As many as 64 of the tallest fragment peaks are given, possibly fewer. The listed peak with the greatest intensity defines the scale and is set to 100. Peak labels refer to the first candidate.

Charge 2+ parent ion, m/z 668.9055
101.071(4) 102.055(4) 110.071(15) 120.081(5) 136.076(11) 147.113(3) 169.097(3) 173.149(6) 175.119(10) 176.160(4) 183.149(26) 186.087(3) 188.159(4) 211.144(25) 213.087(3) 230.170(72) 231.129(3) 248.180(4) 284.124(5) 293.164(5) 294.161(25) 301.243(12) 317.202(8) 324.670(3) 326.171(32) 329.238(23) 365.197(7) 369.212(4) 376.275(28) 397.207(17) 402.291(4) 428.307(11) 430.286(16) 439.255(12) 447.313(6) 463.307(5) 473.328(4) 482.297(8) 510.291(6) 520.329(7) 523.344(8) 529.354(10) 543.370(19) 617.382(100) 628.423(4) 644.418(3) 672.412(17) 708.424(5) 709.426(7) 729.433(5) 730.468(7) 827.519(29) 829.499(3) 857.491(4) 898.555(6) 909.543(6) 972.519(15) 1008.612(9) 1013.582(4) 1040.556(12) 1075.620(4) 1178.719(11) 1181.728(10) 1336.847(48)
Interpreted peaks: 617.382 y4 | 230.170 cleaved tag | 326.171 int PLD | 827.519 y6 | 376.275 y1 | 183.149 a2 | 211.144 b2 | 397.207 int PLDA | 439.255 b4 | 482.297 a5 | 520.329 y3 | 730.468 y5 | 898.555 y7 | 510.291 b5 | 463.307 y2 | 284.124 int DAP | 1013.582 y8
Suggested sequence: LPLDAPLPGSK(+229.16) [99%]
Modified residues: a TMT 6/10/11-plex tag on K11 | Calculated monoisotopic mass: 1335.7965 Da | Mass error: -0.0 ppm | Matched intensity: 49% | Backbone bonds with an ion: 9 of 10 | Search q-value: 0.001 | Taxon: Homo sapiens

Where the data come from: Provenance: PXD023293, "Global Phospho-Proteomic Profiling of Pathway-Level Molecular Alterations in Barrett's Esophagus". The sample derives from Homo sapiens. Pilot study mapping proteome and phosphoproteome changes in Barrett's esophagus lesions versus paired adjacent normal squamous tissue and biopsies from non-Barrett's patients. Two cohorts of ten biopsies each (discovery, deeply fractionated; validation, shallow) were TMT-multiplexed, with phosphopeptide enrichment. Recorded for this sample: material: esophageal biopsy; multiplexed: Barrett's esophagus, paired adjacent normal and non-Barrett's control biopsies. Digestion was done with trypsin. Note that the instrument was Q Exactive HF-X. Charge deconvolution was applied to those fragments whose charge was readable.